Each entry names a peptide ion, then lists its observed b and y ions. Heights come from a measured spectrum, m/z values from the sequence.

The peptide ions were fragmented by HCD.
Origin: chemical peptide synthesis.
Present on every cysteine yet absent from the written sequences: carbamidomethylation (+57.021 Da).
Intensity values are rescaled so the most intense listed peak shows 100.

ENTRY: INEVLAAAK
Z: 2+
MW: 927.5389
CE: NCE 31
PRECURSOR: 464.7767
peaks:
147.113 | 78 = y1
218.150 | 14 = y2
228.134 | 68 = b2
289.187 | 43 = y3
357.177 | 16 = b3
360.224 | 42 = y4
408.235 | 7 = y8++
473.308 | 100 = y5
572.377 | 63 = y6
701.419 | 90 = y7
815.462 | 96 = y8

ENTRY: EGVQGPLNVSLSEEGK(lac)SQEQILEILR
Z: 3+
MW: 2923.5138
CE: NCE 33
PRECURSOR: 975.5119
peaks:
175.119 | 34 = y1
187.071 | 8 = b2
286.140 | 12 = b3
288.203 | 36 = y2
401.287 | 45 = y3
414.198 | 9 = b4
471.220 | 5 = b5
530.330 | 55 = y4
643.414 | 67 = y5
681.357 | 8 = b7
756.498 | 33 = y6
795.400 | 13 = b8
884.556 | 45 = y7
894.468 | 22 = b9
981.500 | 7 = b10
1013.599 | 56 = y8
1094.584 | 8 = b11
1141.658 | 36 = y9
1181.616 | 4 = b12
1228.690 | 100 = y10
1428.806 | 8 = y11
1439.701 | 5 = b14
1485.827 | 21 = y12
1496.723 | 4 = b15
1614.870 | 8 = y13
1743.912 | 5 = y14
1830.944 | 3 = y15

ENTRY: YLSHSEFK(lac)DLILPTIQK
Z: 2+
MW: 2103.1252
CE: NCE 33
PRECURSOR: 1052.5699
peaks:
147.113 | 7 = y1
275.171 | 23 = y2
277.155 | 5 = b2
388.255 | 14 = y3
489.303 | 7 = y4
501.246 | 10 = b4
586.356 | 100 = y5
588.278 | 9 = b5
590.269 | 17 = b9++
646.812 | 7 = b10++
699.440 | 33 = y6
717.320 | 12 = b6
812.524 | 5 = y7
864.389 | 12 = b7
870.980 | 5 = y14++
914.496 | 3 = y15++
915.488 | 2 = b15++
925.608 | 5 = y8
1040.635 | 7 = y9
1064.505 | 12 = b8
1179.532 | 45 = b9
1240.751 | 4 = y10
1292.616 | 46 = b10
1405.700 | 37 = b11
1516.862 | 4 = y12
1518.784 | 20 = b12
1603.894 | 5 = y13

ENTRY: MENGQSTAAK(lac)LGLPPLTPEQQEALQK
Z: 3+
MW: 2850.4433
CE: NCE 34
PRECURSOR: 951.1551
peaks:
147.113 | 14 = y1
261.090 | 4 = b2
275.171 | 5 = y2
388.255 | 6 = y3
459.293 | 6 = y4
535.777 | 4 = y9++
545.745 | 3 = b10++
560.213 | 7 = b5
586.301 | 3 = y10++
588.335 | 4 = y5
630.798 | 2 = b12++
691.370 | 9 = y12++
739.896 | 100 = y13++
748.293 | 3 = b7
819.330 | 4 = b8
890.367 | 10 = b9
891.459 | 4 = b17++
973.495 | 3 = y8
1070.548 | 47 = y9
1090.483 | 9 = b10
1171.595 | 14 = y10
1260.589 | 4 = b12
1284.679 | 6 = y11
1373.673 | 4 = b13
1381.732 | 21 = y12
1478.785 | 53 = y13

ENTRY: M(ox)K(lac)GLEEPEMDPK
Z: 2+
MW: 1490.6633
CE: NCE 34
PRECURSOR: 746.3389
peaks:
147.113 | 10 = y1
244.166 | 100 = y2
348.159 | 35 = b2
359.193 | 4 = y3
405.180 | 24 = b3
490.233 | 7 = y4
518.264 | 7 = b4
619.276 | 1 = y5
647.307 | 5 = b5
716.328 | 38 = y6
776.349 | 6 = b6
845.371 | 10 = y7
974.414 | 16 = y8
1002.445 | 1 = b8
1087.498 | 9 = y9
1144.519 | 33 = y10
1344.635 | 2 = y11

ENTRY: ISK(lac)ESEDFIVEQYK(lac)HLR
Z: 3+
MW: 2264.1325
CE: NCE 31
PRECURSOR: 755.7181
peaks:
175.119 | 45 = y1
201.123 | 42 = b2
213.135 | 3 = y3++
288.203 | 31 = y2
309.161 | 1 = b5++
313.193 | 2 = y4++
394.724 | 2 = y5++
401.239 | 16 = b3
425.262 | 54 = y3
431.195 | 3 = b7++
458.754 | 2 = y6++
504.730 | 1 = b8++
523.275 | 8 = y7++
530.282 | 10 = b4
561.272 | 1 = b9++
572.809 | 20 = y8++
625.378 | 35 = y4
629.351 | 11 = y9++
702.885 | 17 = y10++
746.357 | 3 = b6
760.399 | 12 = y11++
788.441 | 43 = y5
824.920 | 7 = y12++
861.384 | 12 = b7
868.436 | 50 = y13++
916.500 | 43 = y6
932.957 | 50 = y14++
1008.452 | 10 = b8
1033.016 | 19 = y15++
1045.542 | 93 = y7
1076.531 | 16 = y16++
1121.536 | 2 = b9
1144.611 | 100 = y8
1257.695 | 33 = y9
1404.763 | 8 = y10
1519.790 | 5 = y11
1648.833 | 4 = y12
1735.865 | 6 = y13
1864.908 | 1 = y14
1977.944 | 1 = b15

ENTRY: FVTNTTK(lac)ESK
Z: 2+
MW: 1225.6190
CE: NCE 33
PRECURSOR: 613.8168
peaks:
147.113 | 6 = y1
234.145 | 7 = y2
247.144 | 28 = b2
348.192 | 4 = b3
363.187 | 6 = y3
490.748 | 10 = y8++
563.304 | 14 = y4
664.351 | 14 = y5
765.399 | 21 = y6
879.442 | 20 = y7
980.490 | 100 = y8
1079.558 | 7 = y9

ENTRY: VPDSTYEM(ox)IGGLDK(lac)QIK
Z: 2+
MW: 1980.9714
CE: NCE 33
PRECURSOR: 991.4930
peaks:
147.113 | 16 = y1
197.128 | 10 = b2
260.197 | 14 = y2
312.155 | 16 = b3
388.255 | 12 = y3
399.187 | 10 = b4
500.235 | 37 = b5
588.372 | 41 = y4
663.298 | 4 = b6
703.398 | 16 = y5
792.341 | 10 = b7
816.483 | 6 = y6
873.504 | 25 = y7
930.525 | 100 = y8
939.376 | 11 = b8
941.959 | 14 = y16++
1043.609 | 40 = y9
1052.460 | 7 = b9
1109.482 | 2 = b10
1166.503 | 2 = b11
1190.645 | 16 = y10
1319.688 | 20 = y11
1394.614 | 7 = b13
1482.751 | 16 = y12
1583.799 | 5 = y13
1670.831 | 3 = y14
1785.858 | 3 = y15